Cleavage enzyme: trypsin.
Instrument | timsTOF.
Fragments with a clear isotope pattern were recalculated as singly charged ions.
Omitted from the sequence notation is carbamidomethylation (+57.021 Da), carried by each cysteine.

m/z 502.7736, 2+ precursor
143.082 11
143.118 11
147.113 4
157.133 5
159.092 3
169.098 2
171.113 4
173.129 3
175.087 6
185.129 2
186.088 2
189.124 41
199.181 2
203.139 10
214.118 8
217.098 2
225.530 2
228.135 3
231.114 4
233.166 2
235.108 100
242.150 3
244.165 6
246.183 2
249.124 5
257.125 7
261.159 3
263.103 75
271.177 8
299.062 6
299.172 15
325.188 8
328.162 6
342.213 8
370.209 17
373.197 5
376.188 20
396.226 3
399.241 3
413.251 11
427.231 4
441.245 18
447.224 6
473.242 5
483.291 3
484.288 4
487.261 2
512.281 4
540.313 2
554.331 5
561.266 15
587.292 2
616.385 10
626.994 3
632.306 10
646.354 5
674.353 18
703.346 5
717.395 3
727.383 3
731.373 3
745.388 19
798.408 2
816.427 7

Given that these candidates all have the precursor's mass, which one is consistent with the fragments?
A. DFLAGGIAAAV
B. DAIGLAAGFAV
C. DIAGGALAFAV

The answer is A.

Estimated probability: 99%
Assignments: 189.124 (y2), 263.103 (b2), 376.188 (b3), 447.224 (b4), 561.266 (b6), 674.353 (b7), 745.388 (b8), 816.427 (b9), 171.113 (y2-H2O), 242.150 (y3-H2O), 727.383 (b8-H2O), 235.108 (a2), 646.354 (a7), 717.395 (a8), 143.082 (internal-AA), 157.133 (internal-LA-CO), 185.129 (internal-LA), 186.088 (internal-AGG), 214.118 (internal-AAA), 228.135 (internal-GGI), 233.166 (internal-FL-CO), 261.159 (internal-FL), 299.172 (internal-LAGG)